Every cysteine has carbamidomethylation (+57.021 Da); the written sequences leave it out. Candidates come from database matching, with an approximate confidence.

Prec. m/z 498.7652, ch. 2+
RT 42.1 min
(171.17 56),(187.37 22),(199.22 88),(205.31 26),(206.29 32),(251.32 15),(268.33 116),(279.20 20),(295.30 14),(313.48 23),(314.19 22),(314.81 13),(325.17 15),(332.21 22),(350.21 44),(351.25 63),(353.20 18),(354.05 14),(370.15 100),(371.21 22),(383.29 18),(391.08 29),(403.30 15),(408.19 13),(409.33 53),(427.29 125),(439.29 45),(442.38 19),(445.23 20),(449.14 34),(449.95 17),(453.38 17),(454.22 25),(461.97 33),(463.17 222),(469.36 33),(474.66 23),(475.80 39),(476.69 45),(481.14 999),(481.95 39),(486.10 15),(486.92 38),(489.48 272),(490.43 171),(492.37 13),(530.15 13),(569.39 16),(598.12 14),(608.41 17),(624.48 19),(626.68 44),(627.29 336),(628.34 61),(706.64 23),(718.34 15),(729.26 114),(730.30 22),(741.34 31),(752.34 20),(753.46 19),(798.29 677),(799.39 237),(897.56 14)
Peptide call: VVGNPFDSR[Label:13C(6)], 0.99
Mods: a heavy SILAC label on R9 | Theoretical neutral mass: 995.5132 Da | Mass error: +2.7 ppm | Bonds covered: 4 of 8 | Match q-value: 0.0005
Peaks accounted for: 171.17 a2, 199.22 b2, 268.33 y2, 314.19 y5²⁺, 370.15 b4, 439.29 a5, 489.48 prec-H2O²⁺, 627.29 y5, 628.34 y5 13C, 729.26 b7, 730.30 b7 13C, 741.34 y6, 798.29 y7

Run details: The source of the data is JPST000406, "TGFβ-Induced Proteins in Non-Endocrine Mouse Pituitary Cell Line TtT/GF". The sample derives from Mus musculus. TtT/GF cells SILAC-labelled (light Arg/Lys vs 13C6 Arg/Lys); vehicle (light) mixed with TGFβ or SB431542 (heavy) samples; proteins fractionated into about 24 fractions; LC-MS/MS on LTQ Orbitrap. The enzyme used for digestion was trypsin. Data were collected on LTQ Orbitrap. Fragment masses are of low resolution, good to about 0.5 m/z.